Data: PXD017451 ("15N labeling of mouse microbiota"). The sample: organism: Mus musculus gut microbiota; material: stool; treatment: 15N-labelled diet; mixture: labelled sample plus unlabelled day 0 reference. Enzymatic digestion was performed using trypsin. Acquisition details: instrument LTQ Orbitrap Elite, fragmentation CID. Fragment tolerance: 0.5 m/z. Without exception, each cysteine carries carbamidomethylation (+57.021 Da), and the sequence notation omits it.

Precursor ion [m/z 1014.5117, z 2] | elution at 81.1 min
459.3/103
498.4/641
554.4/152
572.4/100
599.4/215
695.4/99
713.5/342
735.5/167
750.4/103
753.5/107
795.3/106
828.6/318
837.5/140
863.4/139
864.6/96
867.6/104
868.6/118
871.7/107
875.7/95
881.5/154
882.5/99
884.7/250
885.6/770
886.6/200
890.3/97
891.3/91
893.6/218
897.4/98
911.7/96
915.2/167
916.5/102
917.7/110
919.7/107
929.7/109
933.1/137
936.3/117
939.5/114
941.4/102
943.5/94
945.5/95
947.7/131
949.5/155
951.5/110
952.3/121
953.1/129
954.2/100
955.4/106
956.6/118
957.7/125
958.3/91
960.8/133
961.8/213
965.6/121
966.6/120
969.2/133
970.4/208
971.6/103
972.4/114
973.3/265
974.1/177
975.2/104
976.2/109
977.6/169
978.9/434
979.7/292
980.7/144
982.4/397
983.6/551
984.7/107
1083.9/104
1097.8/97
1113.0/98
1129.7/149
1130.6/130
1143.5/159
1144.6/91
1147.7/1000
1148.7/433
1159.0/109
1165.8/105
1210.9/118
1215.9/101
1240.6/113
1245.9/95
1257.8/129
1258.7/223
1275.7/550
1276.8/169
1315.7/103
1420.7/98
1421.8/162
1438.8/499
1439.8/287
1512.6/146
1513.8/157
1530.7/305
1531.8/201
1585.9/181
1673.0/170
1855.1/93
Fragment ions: y4 (498.4), y5 +T (599.4), y6 +N (713.5), y7 +D (828.6), y8 +G (885.6), y10 +FD (1147.7), y11 +Q (1275.7), y12 +Y (1438.8), y13 +F (1585.9), y14 +S (1673.0), y15++ +L (893.6), b6 (753.5), b7 +Q (881.5), b11 (1315.7), b13 +NT (1530.7), y8-H2O (867.6), y8-NH3 (868.6), y10-H2O (1129.7), y11-NH3 (1258.7), b5-H2O (572.4), b6-H2O (735.5), b7-H2O (863.4), b7 iso1 (882.5), y8 iso1 (886.6), y10 iso1 (1148.7), y11 iso1 (1276.8), y12 iso1 (1439.8), b13 iso1 (1531.8)
Matches:
* ELLSFYQFDGDNTPIIR 0.99
Mass error: +4.4 ppm | Explained intensity: 44% | Bonds covered: 11 of 16 | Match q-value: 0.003 | Observed mass: 2027.009 Da | Residues the ladder does not order: E1-L2, F8-D9, P14-R17